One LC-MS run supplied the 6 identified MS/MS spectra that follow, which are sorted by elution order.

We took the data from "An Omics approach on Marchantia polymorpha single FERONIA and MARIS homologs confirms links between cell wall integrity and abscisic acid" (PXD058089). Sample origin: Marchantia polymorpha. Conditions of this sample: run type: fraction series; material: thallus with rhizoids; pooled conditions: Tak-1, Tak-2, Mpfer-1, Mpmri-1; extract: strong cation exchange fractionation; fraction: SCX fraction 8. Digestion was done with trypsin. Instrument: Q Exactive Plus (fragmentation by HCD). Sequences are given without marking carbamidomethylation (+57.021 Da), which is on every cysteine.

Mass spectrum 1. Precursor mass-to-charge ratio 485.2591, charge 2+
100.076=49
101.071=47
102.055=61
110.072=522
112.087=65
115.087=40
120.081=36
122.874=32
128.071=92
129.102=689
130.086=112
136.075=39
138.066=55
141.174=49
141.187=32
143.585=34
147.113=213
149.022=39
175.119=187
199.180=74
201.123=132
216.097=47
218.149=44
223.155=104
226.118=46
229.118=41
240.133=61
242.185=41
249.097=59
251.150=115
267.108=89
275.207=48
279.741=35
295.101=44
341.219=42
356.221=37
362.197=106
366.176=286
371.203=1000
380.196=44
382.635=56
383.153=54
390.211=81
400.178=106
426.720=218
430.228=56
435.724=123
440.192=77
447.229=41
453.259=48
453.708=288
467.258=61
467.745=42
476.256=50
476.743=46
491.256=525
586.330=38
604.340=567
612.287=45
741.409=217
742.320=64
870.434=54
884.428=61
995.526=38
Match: VEHLTQSR (99%)
Fragment annotation:
100.076=49 [?]
101.071=47 [imm. Q]
102.055=61 [imm. E]
110.072=522 [imm. H]
112.087=65 [imm. R-NH3]
115.087=40 [?]
120.081=36 [?]
122.874=32 [?]
128.071=92 [?]
129.102=689 [?]
130.086=112 [?]
136.075=39 [?]
138.066=55 [?]
141.174=49 [?]
141.187=32 [?]
143.585=34 [?]
147.113=213 [?]
149.022=39 [?]
175.119=187 [y1]
199.180=74 [?]
201.123=132 [a2]
216.097=47 [internal-QS]
218.149=44 [?]
223.155=104 [internal-HL-CO]
226.118=46 [?]
229.118=41 [b2]
240.133=61 [b4(2+)]
242.185=41 [?]
249.097=59 [internal-EH-H2O]
251.150=115 [internal-HL]
267.108=89 [internal-EH]
275.207=48 [?]
279.741=35 [?]
295.101=44 [?]
341.219=42 [?]
356.221=37 [?]
362.197=106 [y6-H2O(2+)]
366.176=286 [b3]
371.203=1000 [y6(2+)]
380.196=44 [?]
382.635=56 [?]
383.153=54 [?]
390.211=81 [y3]
400.178=106 [?]
426.720=218 [y7-H2O(2+)]
430.228=56 [internal-LTQS]
435.724=123 [y7(2+)]
440.192=77 [?]
447.229=41 [?]
453.259=48 [?]
453.708=288 [?]
467.258=61 [?]
467.745=42 [?]
476.256=50 [precursor-H2O(2+)]
476.743=46 [precursor-NH3(2+)]
491.256=525 [y4]
586.330=38 [y5-H2O]
604.340=567 [y5]
612.287=45 [?]
741.409=217 [?]
742.320=64 [?]
870.434=54 [y7]
884.428=61 [?]
995.526=38 [?]

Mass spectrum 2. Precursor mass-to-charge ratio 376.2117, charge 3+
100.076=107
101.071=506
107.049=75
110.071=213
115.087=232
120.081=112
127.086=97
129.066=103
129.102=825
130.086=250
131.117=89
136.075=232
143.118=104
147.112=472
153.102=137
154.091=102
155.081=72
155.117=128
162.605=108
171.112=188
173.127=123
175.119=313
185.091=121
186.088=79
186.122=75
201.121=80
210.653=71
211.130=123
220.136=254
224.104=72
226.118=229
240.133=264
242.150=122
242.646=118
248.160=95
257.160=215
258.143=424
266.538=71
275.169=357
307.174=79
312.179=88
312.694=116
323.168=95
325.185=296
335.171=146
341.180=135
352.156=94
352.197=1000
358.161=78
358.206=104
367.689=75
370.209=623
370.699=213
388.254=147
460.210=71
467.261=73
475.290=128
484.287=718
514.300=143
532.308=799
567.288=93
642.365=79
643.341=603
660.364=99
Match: KGPSPQGSLQK (99%)
Fragment annotation:
100.076=107 [?]
101.071=506 [imm. Q]
107.049=75 [?]
110.071=213 [?]
115.087=232 [?]
120.081=112 [?]
127.086=97 [internal-GP-CO]
129.066=103 [?]
129.102=825 [y1-H2O]
130.086=250 [y1-NH3]
131.117=89 [?]
136.075=232 [?]
143.118=104 [?]
147.112=472 [y1]
153.102=137 [?]
154.091=102 [?]
155.081=72 [internal-GP]
155.117=128 [?]
162.605=108 [?]
171.112=188 [?]
173.127=123 [internal-SL-CO]
175.119=313 [?]
185.091=121 [internal-PS]
186.088=79 [internal-QG]
186.122=75 [b2]
201.121=80 [internal-SL]
210.653=71 [?]
211.130=123 [?]
220.136=254 [?]
224.104=72 [?]
226.118=229 [internal-PQ]
240.133=264 [?]
242.150=122 [internal-LQ]
242.646=118 [?]
248.160=95 [?]
257.160=215 [y2-H2O]
258.143=424 [y2-NH3]
266.538=71 [?]
275.169=357 [y2]
307.174=79 [?]
312.179=88 [?]
312.694=116 [?]
323.168=95 [?]
325.185=296 [?]
335.171=146 [?]
341.180=135 [?]
352.156=94 [?]
352.197=1000 [b4-H2O]
358.161=78 [?]
358.206=104 [?]
367.689=75 [?]
370.209=623 [b4]
370.699=213 [y7-NH3(2+)]
388.254=147 [y3]
460.210=71 [?]
467.261=73 [b5]
475.290=128 [y4]
484.287=718 [?]
514.300=143 [y5-H2O]
532.308=799 [y5]
567.288=93 [?]
642.365=79 [?]
643.341=603 [y6-NH3]
660.364=99 [y6]

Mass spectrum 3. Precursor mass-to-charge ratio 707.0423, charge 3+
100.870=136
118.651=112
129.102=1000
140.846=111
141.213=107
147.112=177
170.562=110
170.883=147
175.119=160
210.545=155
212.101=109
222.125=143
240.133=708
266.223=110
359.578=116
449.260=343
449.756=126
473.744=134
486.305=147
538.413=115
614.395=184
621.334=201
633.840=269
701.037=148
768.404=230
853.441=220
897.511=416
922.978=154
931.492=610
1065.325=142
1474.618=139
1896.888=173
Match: EKPGTATPAPNGTPADKPNKK (90%)
Fragment annotation:
100.870=136 [?]
118.651=112 [?]
129.102=1000 [y1-H2O]
140.846=111 [?]
141.213=107 [?]
147.112=177 [y1]
170.562=110 [?]
170.883=147 [?]
175.119=160 [?]
210.545=155 [?]
212.101=109 [internal-PN]
222.125=143 [?]
240.133=708 [b2-H2O]
266.223=110 [?]
359.578=116 [?]
449.260=343 [y8(2+)]
449.756=126 [?]
473.744=134 [?]
486.305=147 [y4]
538.413=115 [?]
614.395=184 [y5]
621.334=201 [?]
633.840=269 [y12(2+)]
701.037=148 [precursor-H2O(3+)]
768.404=230 [y15(2+)]
853.441=220 [b9]
897.511=416 [y8]
922.978=154 [?]
931.492=610 [y19(2+)]
1065.325=142 [?]
1474.618=139 [?]
1896.888=173 [?]

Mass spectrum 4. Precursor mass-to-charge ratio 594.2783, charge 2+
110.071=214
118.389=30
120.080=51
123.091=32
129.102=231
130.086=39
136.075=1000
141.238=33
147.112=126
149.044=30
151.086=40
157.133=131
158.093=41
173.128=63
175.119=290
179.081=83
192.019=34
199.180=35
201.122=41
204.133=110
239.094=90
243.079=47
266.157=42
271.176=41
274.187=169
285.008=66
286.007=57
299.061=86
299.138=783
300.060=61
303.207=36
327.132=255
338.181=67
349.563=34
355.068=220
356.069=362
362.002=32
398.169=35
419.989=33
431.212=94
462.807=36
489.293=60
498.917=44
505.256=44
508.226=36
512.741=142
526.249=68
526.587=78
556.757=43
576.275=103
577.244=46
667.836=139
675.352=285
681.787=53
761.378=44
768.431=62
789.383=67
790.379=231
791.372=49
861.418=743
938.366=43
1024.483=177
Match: YYADGEWKR (99%)
Fragment annotation:
110.071=214 [?]
118.389=30 [?]
120.080=51 [?]
123.091=32 [?]
129.102=231 [?]
130.086=39 [?]
136.075=1000 [imm. Y]
141.238=33 [?]
147.112=126 [?]
149.044=30 [?]
151.086=40 [?]
157.133=131 [?]
158.093=41 [y1-NH3]
173.128=63 [?]
175.119=290 [y1]
179.081=83 [?]
192.019=34 [?]
199.180=35 [?]
201.122=41 [?]
204.133=110 [?]
239.094=90 [?]
243.079=47 [?]
266.157=42 [?]
271.176=41 [?]
274.187=169 [?]
285.008=66 [?]
286.007=57 [?]
299.061=86 [?]
299.138=783 [a2]
300.060=61 [?]
303.207=36 [?]
327.132=255 [b2]
338.181=67 [y5(2+)]
349.563=34 [?]
355.068=220 [?]
356.069=362 [?]
362.002=32 [?]
398.169=35 [b3]
419.989=33 [?]
431.212=94 [y7(2+)]
462.807=36 [?]
489.293=60 [y3]
498.917=44 [?]
505.256=44 [?]
508.226=36 [?]
512.741=142 [y8(2+)]
526.249=68 [?]
526.587=78 [?]
556.757=43 [?]
576.275=103 [?]
577.244=46 [?]
667.836=139 [?]
675.352=285 [y5]
681.787=53 [?]
761.378=44 [?]
768.431=62 [?]
789.383=67 [?]
790.379=231 [y6]
791.372=49 [?]
861.418=743 [y7]
938.366=43 [?]
1024.483=177 [y8]

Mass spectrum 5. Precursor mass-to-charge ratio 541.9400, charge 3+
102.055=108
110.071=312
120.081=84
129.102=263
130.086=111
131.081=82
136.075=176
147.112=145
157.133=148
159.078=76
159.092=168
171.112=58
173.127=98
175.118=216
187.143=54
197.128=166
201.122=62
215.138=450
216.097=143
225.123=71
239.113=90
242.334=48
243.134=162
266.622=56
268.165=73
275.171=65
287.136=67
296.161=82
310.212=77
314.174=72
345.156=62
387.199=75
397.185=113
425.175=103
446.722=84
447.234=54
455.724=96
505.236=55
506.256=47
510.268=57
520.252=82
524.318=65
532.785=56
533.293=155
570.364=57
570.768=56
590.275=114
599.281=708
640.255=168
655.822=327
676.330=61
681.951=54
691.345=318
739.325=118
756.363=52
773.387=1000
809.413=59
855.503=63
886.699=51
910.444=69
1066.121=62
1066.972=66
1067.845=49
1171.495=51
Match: ELALGETHPTQQGSR (99%)
Fragment annotation:
102.055=108 [a1]
110.071=312 [imm. H]
120.081=84 [?]
129.102=263 [?]
130.086=111 [?]
131.081=82 [?]
136.075=176 [?]
147.112=145 [?]
157.133=148 [?]
159.078=76 [?]
159.092=168 [?]
171.112=58 [internal-LG]
173.127=98 [?]
175.118=216 [y1]
187.143=54 [?]
197.128=166 [?]
201.122=62 [?]
215.138=450 [a2]
216.097=143 [?]
225.123=71 [b2-H2O]
239.113=90 [internal-TH]
242.334=48 [?]
243.134=162 [b2]
266.622=56 [?]
268.165=73 [?]
275.171=65 [?]
287.136=67 [?]
296.161=82 [b3-H2O]
310.212=77 [?]
314.174=72 [b3]
345.156=62 [?]
387.199=75 [y7(2+)]
397.185=113 [?]
425.175=103 [internal-GETH]
446.722=84 [y8-H2O(2+)]
447.234=54 [y4]
455.724=96 [y8(2+)]
505.236=55 [?]
506.256=47 [y9(2+)]
510.268=57 [?]
520.252=82 [?]
524.318=65 [?]
532.785=56 [?]
533.293=155 [?]
570.364=57 [?]
570.768=56 [y10(2+)]
590.275=114 [y11-H2O(2+)]
599.281=708 [y11(2+)]
640.255=168 [?]
655.822=327 [y12(2+)]
676.330=61 [y6]
681.951=54 [?]
691.345=318 [y13(2+)]
739.325=118 [?]
756.363=52 [y7-NH3]
773.387=1000 [y7]
809.413=59 [?]
855.503=63 [?]
886.699=51 [?]
910.444=69 [y8]
1066.121=62 [?]
1066.972=66 [?]
1067.845=49 [?]
1171.495=51 [?]

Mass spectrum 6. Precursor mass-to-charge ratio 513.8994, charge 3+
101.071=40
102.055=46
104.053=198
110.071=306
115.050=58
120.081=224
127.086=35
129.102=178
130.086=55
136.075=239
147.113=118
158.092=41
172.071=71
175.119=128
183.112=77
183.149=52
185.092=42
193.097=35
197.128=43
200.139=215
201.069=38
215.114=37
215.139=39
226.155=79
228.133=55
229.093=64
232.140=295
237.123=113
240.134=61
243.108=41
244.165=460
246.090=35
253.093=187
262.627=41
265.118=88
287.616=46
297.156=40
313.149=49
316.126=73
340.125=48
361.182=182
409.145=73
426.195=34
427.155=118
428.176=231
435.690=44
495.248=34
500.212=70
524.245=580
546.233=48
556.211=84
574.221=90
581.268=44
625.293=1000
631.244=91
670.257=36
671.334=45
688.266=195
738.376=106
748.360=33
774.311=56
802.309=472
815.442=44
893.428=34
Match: HDSSFGGNITYEGR (99%)
Fragment annotation:
101.071=40 [?]
102.055=46 [imm. E]
104.053=198 [?]
110.071=306 [imm. H]
115.050=58 [internal-GG]
120.081=224 [imm. F]
127.086=35 [?]
129.102=178 [?]
130.086=55 [?]
136.075=239 [imm. Y]
147.113=118 [?]
158.092=41 [y1-NH3]
172.071=71 [internal-GN]
175.119=128 [y1]
183.112=77 [?]
183.149=52 [?]
185.092=42 [?]
193.097=35 [?]
197.128=43 [internal-IT-H2O]
200.139=215 [internal-NI-CO]
201.069=38 [?]
215.114=37 [y2-NH3]
215.139=39 [internal-IT]
226.155=79 [?]
228.133=55 [internal-NI]
229.093=64 [internal-GGN]
232.140=295 [y2]
237.123=113 [internal-TY-CO]
240.134=61 [?]
243.108=41 [?]
244.165=460 [?]
246.090=35 [?]
253.093=187 [b2]
262.627=41 [y4(2+)]
265.118=88 [internal-TY]
287.616=46 [b5(2+)]
297.156=40 [?]
313.149=49 [y5(2+)]
316.126=73 [b6(2+)]
340.125=48 [b3]
361.182=182 [y3]
409.145=73 [b4-H2O]
426.195=34 [?]
427.155=118 [b4]
428.176=231 [?]
435.690=44 [?]
495.248=34 [?]
500.212=70 [b10-NH3(2+)]
524.245=580 [y4]
546.233=48 [a5]
556.211=84 [b5-H2O]
574.221=90 [b5]
581.268=44 [?]
625.293=1000 [y5]
631.244=91 [b6]
670.257=36 [b7-H2O]
671.334=45 [?]
688.266=195 [b7]
738.376=106 [y6]
748.360=33 [?]
774.311=56 [a8]
802.309=472 [b8]
815.442=44 [?]
893.428=34 [?]